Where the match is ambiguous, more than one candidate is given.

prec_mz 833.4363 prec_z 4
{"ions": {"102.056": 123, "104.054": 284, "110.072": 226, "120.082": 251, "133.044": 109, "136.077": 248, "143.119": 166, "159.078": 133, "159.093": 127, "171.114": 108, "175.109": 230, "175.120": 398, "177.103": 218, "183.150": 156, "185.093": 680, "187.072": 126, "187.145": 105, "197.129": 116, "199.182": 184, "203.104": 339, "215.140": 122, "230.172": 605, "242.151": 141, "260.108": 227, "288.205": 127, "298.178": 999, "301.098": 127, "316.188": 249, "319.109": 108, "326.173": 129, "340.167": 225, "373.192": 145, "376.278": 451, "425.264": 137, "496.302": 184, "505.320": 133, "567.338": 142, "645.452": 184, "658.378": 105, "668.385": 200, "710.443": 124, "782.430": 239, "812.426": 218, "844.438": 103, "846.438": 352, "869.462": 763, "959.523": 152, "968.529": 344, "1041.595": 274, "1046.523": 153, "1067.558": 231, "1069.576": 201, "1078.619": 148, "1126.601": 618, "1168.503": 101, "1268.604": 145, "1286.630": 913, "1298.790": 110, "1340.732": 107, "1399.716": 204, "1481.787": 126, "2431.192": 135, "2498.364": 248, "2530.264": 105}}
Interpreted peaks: 102.056: E immonium, 104.054: M immonium, 110.072: H immonium, 133.044: C(cam) immonium, 143.119: internal-IG-CO, 159.078: internal-GT, 171.114: internal-IG, 175.109: a2, 175.120: y1, 185.093: b2-H2O, 187.072: internal-GE, 187.145: internal-TL-CO, 197.129: internal-TL-H2O, 203.104: b2, 215.140: internal-TL, 230.172: tag ion, 242.151: internal-IGA, 260.108: internal-GAM, 288.205: y2, 298.178: b3-H2O, 301.098: internal-C[Carbamidomethyl]GT-H2O, 316.188: b3, 319.109: internal-C[Carbamidomethyl]GT, 373.192: internal-IGAM, 425.264: y3, 496.302: y4, 567.338: y5, 658.378: internal-NK[TMT6plex]GE, 668.385: y6, 782.430: y7, 869.462: y8, 968.529: y9, 1069.576: y10, 1126.601: y11, 1286.630: y12, 1399.716: y13, 2431.192: y21, 2530.264: y22
Proposed sequence: TTLIGAMLVNK[TMT6plex]GEADGMIC[Carbamidomethyl]GTVSNTAAHLR 0.99
PTMs: a TMT 6/10/11-plex tag on K11 and carbamidomethylation on C19; Chemical formula: C137[13C]4H241N40[15N]O45S3; Precursor mass error: +1.9 ppm; Matched intensity: 68%; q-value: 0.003; From protein: Malic enzyme (NAD-binding) (maeA, Q0K6Z3); Position in protein: 554-583; Taxon: Cupriavidus necator; Residues the ladder does not order: I4-L8, N10-M17

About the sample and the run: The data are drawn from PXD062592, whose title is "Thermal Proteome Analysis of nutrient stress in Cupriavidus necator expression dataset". The sample derives from Cupriavidus necator H16. Digestion enzyme: trypsin. Instrument of acquisition: Q Exactive. The software merged each recognised isotope cluster into one peak at charge 1.